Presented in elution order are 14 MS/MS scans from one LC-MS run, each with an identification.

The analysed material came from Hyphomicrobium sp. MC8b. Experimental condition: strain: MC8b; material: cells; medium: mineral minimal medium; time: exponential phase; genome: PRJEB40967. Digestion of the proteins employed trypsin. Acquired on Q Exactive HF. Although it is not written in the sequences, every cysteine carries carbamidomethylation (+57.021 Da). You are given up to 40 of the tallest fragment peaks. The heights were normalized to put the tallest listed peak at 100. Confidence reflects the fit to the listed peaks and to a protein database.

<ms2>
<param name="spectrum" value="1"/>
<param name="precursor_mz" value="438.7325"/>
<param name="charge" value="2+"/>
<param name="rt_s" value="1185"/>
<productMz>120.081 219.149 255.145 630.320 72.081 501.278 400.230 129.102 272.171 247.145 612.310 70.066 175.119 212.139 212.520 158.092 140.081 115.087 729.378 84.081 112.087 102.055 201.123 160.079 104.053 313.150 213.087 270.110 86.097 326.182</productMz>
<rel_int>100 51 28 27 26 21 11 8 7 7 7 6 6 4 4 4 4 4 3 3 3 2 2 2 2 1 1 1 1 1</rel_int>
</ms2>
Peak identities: 70.066 immonium P, 72.081 immonium V, 102.055 immonium E, 112.087 immonium R-NH3, 120.081 immonium F, 158.092 y1-NH3, 175.119 y1, 219.149 a2, 247.145 b2, 255.145 y2-NH3, 272.171 y2, 326.182 y3-NH3, 400.230 y4, 501.278 y5, 612.310 y6-H2O, 630.320 y6
Proposed peptide: FVETGAPR
Confidence: confident, 99%
Alternative assignments: nothing close

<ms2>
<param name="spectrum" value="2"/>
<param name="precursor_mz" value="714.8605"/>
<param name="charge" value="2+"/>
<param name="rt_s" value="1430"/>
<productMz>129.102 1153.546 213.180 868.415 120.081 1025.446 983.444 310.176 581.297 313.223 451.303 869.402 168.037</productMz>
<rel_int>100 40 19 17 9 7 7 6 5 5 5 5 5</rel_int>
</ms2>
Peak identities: 120.081 immonium F, 129.102 y1-H2O, 310.176 y2, 868.415 y7, 983.444 y8, 1153.546 y10
Proposed peptide: FKGLDATDRDYK
Confidence: fairly confident, 90%
Alternative assignments: nothing close

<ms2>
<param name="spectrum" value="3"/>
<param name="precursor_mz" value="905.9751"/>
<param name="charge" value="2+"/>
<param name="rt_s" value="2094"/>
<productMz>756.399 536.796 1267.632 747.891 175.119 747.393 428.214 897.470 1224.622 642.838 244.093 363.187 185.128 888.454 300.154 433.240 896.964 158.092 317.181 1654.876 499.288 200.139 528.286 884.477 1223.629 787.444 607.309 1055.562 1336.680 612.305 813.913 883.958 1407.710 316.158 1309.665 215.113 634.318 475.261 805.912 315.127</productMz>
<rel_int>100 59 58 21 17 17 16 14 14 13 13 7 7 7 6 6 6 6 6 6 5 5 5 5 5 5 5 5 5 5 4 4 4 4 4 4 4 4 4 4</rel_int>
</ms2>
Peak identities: 158.092 y1-NH3, 175.119 y1, 185.128 b2, 215.113 y2-NH3, 244.093 internal-DQ, 300.154 b3, 315.127 internal-ADQ, 316.158 y3-NH3, 428.214 b4, 475.261 y5, 528.286 y10-NH3++, 536.796 y10++, 607.309 b6-NH3, 612.305 b11++, 634.318 y12-NH3++, 642.838 y12++, 747.393 y14-H2O++, 747.891 y14-NH3++, 756.399 y14++, 787.444 y8, 813.913 y15++, 896.964 p-H2O++, 1055.562 y10-NH3, 1267.632 y12-NH3, 1336.680 b12, 1407.710 b13
Proposed peptide: LADQVPDREQALAATGR
Confidence: confident, 99%
Alternative assignments: nothing close

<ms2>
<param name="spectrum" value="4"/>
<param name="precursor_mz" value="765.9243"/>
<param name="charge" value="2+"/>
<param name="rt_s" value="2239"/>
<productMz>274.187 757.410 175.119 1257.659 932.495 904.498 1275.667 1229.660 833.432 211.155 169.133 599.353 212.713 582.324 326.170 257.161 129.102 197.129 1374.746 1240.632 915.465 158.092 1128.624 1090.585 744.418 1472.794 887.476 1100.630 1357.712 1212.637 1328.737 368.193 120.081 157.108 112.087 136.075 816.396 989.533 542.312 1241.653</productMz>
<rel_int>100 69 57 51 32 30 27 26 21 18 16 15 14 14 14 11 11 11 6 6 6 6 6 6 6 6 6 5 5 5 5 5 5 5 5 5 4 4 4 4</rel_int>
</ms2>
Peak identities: 112.087 immonium R-NH3, 136.075 immonium Y, 157.108 y1-H2O, 158.092 y1-NH3, 169.133 internal-VP-CO, 175.119 y1, 197.129 internal-VP, 257.161 y2-NH3, 274.187 y2, 326.170 internal-PVE, 542.312 b6, 582.324 y5-NH3, 599.353 y5, 757.410 p-NH3++, 816.396 b8-NH3, 833.432 b8, 904.498 a9, 915.465 b9-NH3, 932.495 b9, 989.533 y8, 1090.585 y9, 1128.624 b11, 1229.660 a12, 1240.632 b12-NH3, 1257.659 b12, 1275.667 y12, 1357.712 y13-NH3, 1374.746 y13
Proposed peptide: RVGGATYQVPVEVR
Confidence: confident, 99%
Alternative assignments: nothing close

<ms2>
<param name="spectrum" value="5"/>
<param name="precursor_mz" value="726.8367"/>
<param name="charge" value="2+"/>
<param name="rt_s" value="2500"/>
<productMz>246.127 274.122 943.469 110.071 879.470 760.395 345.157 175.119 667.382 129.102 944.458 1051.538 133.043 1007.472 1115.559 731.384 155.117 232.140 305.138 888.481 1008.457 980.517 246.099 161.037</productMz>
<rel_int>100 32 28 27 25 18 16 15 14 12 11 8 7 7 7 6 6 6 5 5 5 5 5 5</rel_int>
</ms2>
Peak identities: 133.043 a1, 175.119 y1, 232.140 y2, 246.127 a2, 274.122 b2, 345.157 b3, 731.384 y7-CH4SO, 943.469 y9-CH4SO, 1007.472 y9, 1115.559 y11-CH4SO
Proposed peptide: CIATPDM(+15.99)M(+15.99)GLVGR
Confidence: fairly confident, 90%
Alternative assignments: nothing close

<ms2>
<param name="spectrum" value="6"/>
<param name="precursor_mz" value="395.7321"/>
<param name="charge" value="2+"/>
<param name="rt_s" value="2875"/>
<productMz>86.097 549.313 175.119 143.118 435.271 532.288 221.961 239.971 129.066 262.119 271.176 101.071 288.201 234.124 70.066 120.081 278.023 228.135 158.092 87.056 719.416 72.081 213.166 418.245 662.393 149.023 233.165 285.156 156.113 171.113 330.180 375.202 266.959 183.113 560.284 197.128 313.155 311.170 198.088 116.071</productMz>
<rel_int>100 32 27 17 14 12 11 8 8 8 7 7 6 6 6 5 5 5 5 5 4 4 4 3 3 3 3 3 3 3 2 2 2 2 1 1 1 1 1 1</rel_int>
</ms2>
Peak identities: 86.097 immonium L/I, 87.056 immonium N, 101.071 a2, 120.081 immonium F, 129.066 b2, 143.118 internal-GL-CO, 158.092 y1-NH3, 171.113 internal-GL, 175.119 y1, 228.135 internal-LN, 234.124 internal-NF-CO, 262.119 internal-NF, 271.176 y2-NH3, 285.156 internal-GLN, 288.201 y2, 375.202 internal-LNF, 418.245 y3-NH3, 435.271 y3, 532.288 y4-NH3, 549.313 y4, 662.393 y5, 719.416 y6
Proposed peptide: AGLNFIR
Confidence: confident, 99%
Alternative assignments: nothing close

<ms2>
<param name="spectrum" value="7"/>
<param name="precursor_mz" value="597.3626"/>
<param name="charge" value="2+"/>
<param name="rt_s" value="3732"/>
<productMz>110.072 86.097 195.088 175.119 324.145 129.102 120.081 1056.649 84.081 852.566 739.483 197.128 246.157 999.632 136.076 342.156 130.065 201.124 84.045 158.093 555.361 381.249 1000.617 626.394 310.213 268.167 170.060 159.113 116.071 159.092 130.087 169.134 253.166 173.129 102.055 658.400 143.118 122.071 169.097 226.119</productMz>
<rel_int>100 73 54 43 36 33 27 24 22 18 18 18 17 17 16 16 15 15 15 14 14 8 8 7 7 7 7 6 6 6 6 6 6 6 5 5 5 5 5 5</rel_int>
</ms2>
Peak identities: 86.097 immonium L/I, 110.072 immonium H, 120.081 immonium F, 158.093 y1-NH3, 169.097 internal-AP, 169.134 internal-PV-CO, 175.119 y1, 195.088 b2, 197.128 internal-PV, 246.157 y2, 268.167 internal-APV, 310.213 internal-PVL, 324.145 b3-H2O, 342.156 b3, 381.249 internal-LAPV, 555.361 y5, 626.394 y6, 739.483 y7, 852.566 y8, 999.632 y9, 1056.649 y10
Proposed peptide: HGFLLAPVLAR
Confidence: confident, 99%
Alternative assignments: nothing close
Protein: D-amino-acid oxidase (SAMN04488557_0554, A0A1I7MWF1)

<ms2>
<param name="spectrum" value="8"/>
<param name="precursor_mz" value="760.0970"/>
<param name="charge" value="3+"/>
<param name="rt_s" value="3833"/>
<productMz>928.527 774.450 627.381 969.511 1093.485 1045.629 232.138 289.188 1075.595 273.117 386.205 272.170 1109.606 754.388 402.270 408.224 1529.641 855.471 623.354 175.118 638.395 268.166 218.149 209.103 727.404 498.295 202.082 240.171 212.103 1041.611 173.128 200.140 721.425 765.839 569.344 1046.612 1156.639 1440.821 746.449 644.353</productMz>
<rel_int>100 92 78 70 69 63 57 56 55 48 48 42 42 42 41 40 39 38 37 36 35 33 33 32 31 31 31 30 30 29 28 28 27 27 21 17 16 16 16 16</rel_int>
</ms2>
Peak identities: 200.140 y2-H2O, 212.103 internal-GGP, 218.149 y2, 268.166 internal-PGI, 273.117 internal-NSA, 289.188 y3, 386.205 internal-INSA, 402.270 y4, 498.295 y9++, 627.381 b6, 638.395 y6, 746.449 a7, 774.450 b7, 928.527 b9, 1041.611 b10, 1075.595 y21++, 1109.606 y11, 1440.821 y15-CH4SO
Proposed peptide: KINSAIFPGIQGGPLM(+15.99)HVIAAK
Confidence: confident, 99%
Alternative assignments: nothing close
Protein: Serine hydroxymethyltransferase (glyA, N0BCL8)

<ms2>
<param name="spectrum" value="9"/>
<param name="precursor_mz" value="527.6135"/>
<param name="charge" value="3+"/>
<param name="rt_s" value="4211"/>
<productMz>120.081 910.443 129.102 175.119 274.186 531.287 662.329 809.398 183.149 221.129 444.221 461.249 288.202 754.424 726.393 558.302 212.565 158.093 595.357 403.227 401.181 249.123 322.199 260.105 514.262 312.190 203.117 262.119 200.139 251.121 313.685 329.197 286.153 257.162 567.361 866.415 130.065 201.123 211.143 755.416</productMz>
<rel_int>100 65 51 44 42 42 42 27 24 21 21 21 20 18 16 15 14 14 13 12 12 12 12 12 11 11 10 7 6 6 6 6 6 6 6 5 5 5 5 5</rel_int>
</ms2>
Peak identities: 120.081 immonium F, 158.093 y1-NH3, 175.119 y1, 183.149 internal-PI-CO, 200.139 b2, 211.143 internal-PI, 221.129 internal-TF-CO, 249.123 internal-TF, 257.162 y2-NH3, 260.105 internal-MQ, 262.119 internal-FN, 274.186 y2, 312.190 internal-PIT, 329.197 b3-H2O, 403.227 y3, 444.221 b4-NH3, 461.249 b4, 514.262 y4-NH3, 531.287 y4, 558.302 b5, 662.329 y5, 754.424 b7-H2O, 755.416 b7-NH3, 809.398 y6, 910.443 y7
Proposed peptide: AKFNPITFMQEVR
Confidence: confident, 98%
Alternative assignments: nothing close
Protein: Protein translocase subunit SecE (secE, A0A1I7ND07)

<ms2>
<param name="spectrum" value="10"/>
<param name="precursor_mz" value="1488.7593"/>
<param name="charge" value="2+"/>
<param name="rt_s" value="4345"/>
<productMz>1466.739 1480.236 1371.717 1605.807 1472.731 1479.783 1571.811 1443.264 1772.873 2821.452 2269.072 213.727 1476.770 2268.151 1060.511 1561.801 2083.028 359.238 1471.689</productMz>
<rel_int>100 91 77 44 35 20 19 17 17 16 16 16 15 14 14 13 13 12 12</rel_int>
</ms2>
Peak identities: 359.238 y3, 1060.511 y9, 1371.717 y12, 1472.731 y13, 1479.783 p-H2O++, 1480.236 p-NH3++, 1571.811 y14, 1605.807 b14, 1772.873 y16, 2083.028 y18, 2268.151 y20
Proposed peptide: WVAPVRGQYFSNVTPITGQQVCEIAR
Confidence: fairly confident, 90%
Alternative assignments: nothing close
Protein: Aldehyde dehydrogenase (SAMN04488557_0394, A0A1I7MV16)

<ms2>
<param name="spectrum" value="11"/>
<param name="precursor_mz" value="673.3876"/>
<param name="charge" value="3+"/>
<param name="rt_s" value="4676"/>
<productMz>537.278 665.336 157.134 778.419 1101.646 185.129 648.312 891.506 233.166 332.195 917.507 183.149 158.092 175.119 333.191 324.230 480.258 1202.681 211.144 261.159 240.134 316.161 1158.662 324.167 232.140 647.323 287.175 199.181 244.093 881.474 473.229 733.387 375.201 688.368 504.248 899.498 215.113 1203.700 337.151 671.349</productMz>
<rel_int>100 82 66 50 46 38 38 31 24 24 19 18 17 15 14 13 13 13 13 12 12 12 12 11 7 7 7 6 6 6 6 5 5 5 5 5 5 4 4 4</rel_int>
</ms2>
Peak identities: 157.134 a2, 158.092 y1-NH3, 175.119 y1, 183.149 internal-PI-CO, 185.129 b2, 211.144 internal-PI, 215.113 y2-NH3, 232.140 y2, 233.166 internal-IF-CO, 244.093 internal-NE, 261.159 internal-IF, 316.161 y3-NH3, 324.167 y6-H2O++, 324.230 internal-PIL, 332.195 b3, 333.191 y3, 375.201 internal-FIN, 480.258 y4, 504.248 internal-FINE, 537.278 y5, 647.323 y6-H2O, 648.312 y6-NH3, 665.336 y6, 671.349 b6-NH3, 688.368 b6, 778.419 y7, 891.506 y8, 899.498 b8-H2O, 917.507 b8, 1101.646 y10, 1202.681 y11
Proposed peptide: AIFINEKTPILIQGFTGR
Confidence: confident, 99%
Alternative assignments: nothing close

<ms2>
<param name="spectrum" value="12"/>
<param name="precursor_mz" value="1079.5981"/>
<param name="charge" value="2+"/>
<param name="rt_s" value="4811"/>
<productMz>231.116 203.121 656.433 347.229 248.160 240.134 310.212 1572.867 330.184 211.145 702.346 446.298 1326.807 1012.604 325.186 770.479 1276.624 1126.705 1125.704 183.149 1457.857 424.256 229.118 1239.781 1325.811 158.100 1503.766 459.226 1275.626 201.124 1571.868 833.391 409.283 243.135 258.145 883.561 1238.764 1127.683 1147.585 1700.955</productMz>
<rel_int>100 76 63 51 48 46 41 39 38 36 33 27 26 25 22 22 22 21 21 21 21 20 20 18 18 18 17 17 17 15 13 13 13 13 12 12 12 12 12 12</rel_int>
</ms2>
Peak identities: 183.149 internal-PL-CO, 201.124 internal-SL, 203.121 a2, 211.145 internal-PL, 229.118 internal-VE, 231.116 b2, 240.134 internal-EK-H2O, 243.135 internal-LE, 248.160 y2, 258.145 internal-EK, 310.212 internal-PLV, 325.186 internal-INP, 330.184 b3, 347.229 y3, 409.283 internal-PLVV, 424.256 internal-NPLV, 446.298 y4, 459.226 b4, 656.433 y6, 702.346 b6, 770.479 y7, 833.391 b7, 883.561 y8, 1012.604 y9, 1238.764 y11, 1275.626 b11, 1276.624 b11 M+1, 1325.811 y12, 1326.807 y12 M+1, 1571.868 y14
Proposed peptide: MVVEKDMSLLEINPLVVTK
Confidence: confident, 99%
Alternative assignments: nothing close

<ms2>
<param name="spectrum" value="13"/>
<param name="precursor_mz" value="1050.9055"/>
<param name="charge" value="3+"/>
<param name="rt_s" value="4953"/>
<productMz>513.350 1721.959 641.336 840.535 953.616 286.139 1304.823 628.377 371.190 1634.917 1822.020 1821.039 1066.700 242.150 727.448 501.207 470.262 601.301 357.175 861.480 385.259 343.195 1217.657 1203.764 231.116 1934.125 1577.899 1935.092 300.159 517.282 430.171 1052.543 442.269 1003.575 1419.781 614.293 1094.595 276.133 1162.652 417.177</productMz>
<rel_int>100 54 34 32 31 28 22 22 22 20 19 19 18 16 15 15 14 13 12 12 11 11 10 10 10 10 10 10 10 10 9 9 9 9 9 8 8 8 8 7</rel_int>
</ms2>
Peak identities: 231.116 internal-VM, 242.150 b3, 276.133 internal-GFA, 286.139 internal-GEV, 371.190 b4, 442.269 a5, 470.262 b5, 513.350 y4, 601.301 b6, 628.377 y5, 727.448 y6, 840.535 y7, 861.480 y16++, 953.616 y8, 1066.700 y9, 1203.764 y10, 1217.657 y23-NH3++, 1304.823 y11, 1577.899 y14, 1634.917 y15, 1721.959 y16, 1821.039 y17, 1934.125 y18
Proposed peptide: ALGEVMVQNGFALVSGGTDTHLILVDLRPK
Confidence: confident, 99%
Alternative assignments: nothing close
Protein: Serine hydroxymethyltransferase (glyA, N0BCL8)

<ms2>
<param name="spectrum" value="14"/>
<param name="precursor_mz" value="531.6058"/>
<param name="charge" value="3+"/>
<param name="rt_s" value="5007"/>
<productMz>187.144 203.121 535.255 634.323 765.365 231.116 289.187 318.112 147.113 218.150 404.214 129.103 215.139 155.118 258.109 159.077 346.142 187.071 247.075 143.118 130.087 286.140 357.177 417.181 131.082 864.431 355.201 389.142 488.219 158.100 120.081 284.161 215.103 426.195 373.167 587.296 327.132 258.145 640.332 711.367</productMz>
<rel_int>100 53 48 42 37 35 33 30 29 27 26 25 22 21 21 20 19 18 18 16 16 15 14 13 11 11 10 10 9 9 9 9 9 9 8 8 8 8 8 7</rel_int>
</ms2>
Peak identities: 129.103 y1-H2O, 130.087 y1-NH3, 131.082 internal-SA-CO, 147.113 y1, 159.077 internal-SA, 187.071 internal-DA, 187.144 a2, 203.121 internal-VM-CO, 215.103 internal-VD, 215.139 b2, 218.150 y2, 231.116 internal-VM, 247.075 internal-MD, 258.109 internal-DAA, 258.145 internal-SAV, 284.161 b3-H2O, 286.140 internal-AVD, 289.187 y3, 318.112 internal-MDA, 346.142 internal-VMD, 355.201 b4-H2O, 357.177 internal-AVDA, 404.214 y4, 417.181 internal-VMDA, 535.255 y5, 634.323 y6, 640.332 b7-H2O, 711.367 b8-H2O, 765.365 y7, 864.431 y8
Proposed peptide: TLSAVDAAVMVMDAAK
Confidence: confident, 99%
Alternative assignments: nothing close